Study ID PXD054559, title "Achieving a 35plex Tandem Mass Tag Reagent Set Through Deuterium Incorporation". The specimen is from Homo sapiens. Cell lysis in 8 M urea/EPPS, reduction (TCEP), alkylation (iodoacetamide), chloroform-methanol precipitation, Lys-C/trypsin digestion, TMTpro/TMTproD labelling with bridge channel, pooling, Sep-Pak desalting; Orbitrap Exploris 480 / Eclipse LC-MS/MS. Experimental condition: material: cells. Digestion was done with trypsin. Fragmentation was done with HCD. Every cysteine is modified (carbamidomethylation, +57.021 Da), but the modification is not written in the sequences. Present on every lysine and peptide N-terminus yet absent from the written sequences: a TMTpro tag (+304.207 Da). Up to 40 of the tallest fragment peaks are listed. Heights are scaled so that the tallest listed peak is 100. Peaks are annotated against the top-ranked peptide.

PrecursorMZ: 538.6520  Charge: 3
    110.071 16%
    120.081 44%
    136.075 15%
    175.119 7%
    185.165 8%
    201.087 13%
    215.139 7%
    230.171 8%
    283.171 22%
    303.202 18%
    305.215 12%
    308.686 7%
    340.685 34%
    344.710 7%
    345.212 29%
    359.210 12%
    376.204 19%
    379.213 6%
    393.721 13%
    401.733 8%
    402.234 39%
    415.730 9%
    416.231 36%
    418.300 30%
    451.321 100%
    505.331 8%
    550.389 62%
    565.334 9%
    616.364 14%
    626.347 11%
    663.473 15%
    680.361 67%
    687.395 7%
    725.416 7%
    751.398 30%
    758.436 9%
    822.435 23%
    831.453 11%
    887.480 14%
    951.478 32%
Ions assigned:
- int. AE, 201.087
- cleaved tag, 305.215
- b1, 418.300
- y1, 451.321
- y2, 550.389
- b2, 565.334
- b3-CH4SO, 616.364
- y3, 663.473
- b3, 680.361
- b4-CH4SO, 687.395
- b4, 751.398
- b5-CH4SO, 758.436
- b5, 822.435
- b6-CH4SO, 887.480
- b6, 951.478
ID: LM(ox)DAAELVK [99%]
Modified residues: oxidation on M2
Elemental formula: C59[13C]14H126N12[15N]4O21S
Precursor mass error: -0.8 ppm
Backbone bonds with an ion: 8 of 8
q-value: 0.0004
Residues whose order the peaks leave open: none